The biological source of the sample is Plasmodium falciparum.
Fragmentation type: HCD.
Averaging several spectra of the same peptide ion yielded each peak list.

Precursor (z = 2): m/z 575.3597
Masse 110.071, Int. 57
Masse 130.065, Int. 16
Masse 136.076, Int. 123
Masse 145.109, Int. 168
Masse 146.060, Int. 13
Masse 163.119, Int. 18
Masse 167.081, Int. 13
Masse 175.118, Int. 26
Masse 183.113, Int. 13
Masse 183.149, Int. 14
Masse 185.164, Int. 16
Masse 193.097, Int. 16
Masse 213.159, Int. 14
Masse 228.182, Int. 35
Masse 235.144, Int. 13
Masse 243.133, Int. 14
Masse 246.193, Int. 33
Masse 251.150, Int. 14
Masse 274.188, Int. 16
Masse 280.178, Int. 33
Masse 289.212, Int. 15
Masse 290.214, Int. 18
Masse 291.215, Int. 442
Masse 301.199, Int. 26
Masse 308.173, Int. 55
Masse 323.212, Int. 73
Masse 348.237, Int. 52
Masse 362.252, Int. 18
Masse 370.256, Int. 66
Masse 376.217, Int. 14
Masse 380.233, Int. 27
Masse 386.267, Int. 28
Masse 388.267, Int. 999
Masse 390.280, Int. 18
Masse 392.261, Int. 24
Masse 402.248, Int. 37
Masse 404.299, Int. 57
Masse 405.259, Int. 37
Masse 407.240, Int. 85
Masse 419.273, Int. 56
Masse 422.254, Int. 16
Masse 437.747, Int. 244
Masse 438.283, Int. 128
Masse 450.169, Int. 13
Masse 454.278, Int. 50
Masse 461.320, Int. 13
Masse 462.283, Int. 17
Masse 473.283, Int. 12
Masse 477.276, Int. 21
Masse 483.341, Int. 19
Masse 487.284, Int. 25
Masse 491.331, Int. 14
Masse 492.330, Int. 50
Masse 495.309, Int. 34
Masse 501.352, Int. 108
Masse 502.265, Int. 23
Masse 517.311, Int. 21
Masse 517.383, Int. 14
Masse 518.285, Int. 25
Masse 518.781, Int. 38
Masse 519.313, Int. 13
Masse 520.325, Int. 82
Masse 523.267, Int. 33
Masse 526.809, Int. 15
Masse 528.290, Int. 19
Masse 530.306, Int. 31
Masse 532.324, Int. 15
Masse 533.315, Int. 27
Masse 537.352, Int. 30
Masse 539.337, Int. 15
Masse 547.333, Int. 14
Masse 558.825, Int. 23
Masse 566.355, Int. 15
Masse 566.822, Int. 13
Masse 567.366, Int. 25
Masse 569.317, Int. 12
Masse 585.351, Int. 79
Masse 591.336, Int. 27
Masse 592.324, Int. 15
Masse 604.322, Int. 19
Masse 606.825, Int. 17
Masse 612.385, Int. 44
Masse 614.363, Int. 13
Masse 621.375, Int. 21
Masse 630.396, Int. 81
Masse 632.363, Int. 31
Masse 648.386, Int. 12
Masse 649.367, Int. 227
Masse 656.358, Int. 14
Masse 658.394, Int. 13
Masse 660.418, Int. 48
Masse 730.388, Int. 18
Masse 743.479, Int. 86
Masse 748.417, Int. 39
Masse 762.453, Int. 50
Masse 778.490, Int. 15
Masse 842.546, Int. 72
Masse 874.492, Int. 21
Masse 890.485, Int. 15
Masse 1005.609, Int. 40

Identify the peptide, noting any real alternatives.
{"[+144.1021]-YVIEIPK[+144.1021]": "99%"}

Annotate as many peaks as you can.
* 388.267 = y2
* 291.215 = y1
* 649.367 = b4
* 145.109 = whole tag
* 136.076 = imm(Y)
* 501.352 = y3
* 743.479 = y5
* 407.240 = b2
* 520.325 = b3
* 630.396 = y4
* 842.546 = y6
* 370.256 = y2-H2O
* 308.173 = b1
* 762.453 = b5
* 492.330 = a3
* 612.385 = y4-H2O
* 280.178 = a1
* 621.375 = a4
* 483.341 = y3-H2O
* 185.164 = VI-CO internal
* 274.188 = y1-NH3
* 566.355 = precursor-H2O^2
* 243.133 = IE internal
* 213.159 = VI internal

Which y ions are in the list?
y1, y2, y3, y4, y5 and y6.

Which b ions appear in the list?
b1, b2, b3, b4 and b5.

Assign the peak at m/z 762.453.
The ion observed at m/z 762.453 is b5. It represents the first 5 residues (YVIEI), charge 1+.